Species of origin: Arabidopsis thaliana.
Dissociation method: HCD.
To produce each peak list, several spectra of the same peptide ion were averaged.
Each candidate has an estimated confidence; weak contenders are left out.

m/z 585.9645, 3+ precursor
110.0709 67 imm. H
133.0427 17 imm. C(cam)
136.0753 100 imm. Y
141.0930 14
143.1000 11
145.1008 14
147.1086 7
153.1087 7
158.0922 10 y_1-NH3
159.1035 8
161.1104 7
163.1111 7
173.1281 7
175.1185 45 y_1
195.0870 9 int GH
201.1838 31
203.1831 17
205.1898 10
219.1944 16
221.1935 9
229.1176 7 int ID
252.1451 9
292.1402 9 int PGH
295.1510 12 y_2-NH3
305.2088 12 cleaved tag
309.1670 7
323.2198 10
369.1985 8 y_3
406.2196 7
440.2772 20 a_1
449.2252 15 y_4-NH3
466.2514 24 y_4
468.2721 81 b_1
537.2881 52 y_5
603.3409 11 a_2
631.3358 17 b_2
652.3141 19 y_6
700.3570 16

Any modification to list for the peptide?
Yes, it carries an iTRAQ 8-plex tag on the N-terminus and carbamidomethylation on C3.

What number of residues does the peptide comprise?
Length: 12 residues.

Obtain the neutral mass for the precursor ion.
By the relation M = (m/z − 1.00728) × 3, M is 1754.872 Da.

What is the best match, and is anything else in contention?
1. [iTRAQ8plex]-YYC[Carbamidomethyl]TVIDAPGHR 99%

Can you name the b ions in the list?
b1 and b2.

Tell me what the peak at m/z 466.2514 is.
The ion at m/z 466.2514 is y_4, corresponding to the last 4 residues (PGHR), charge 1+.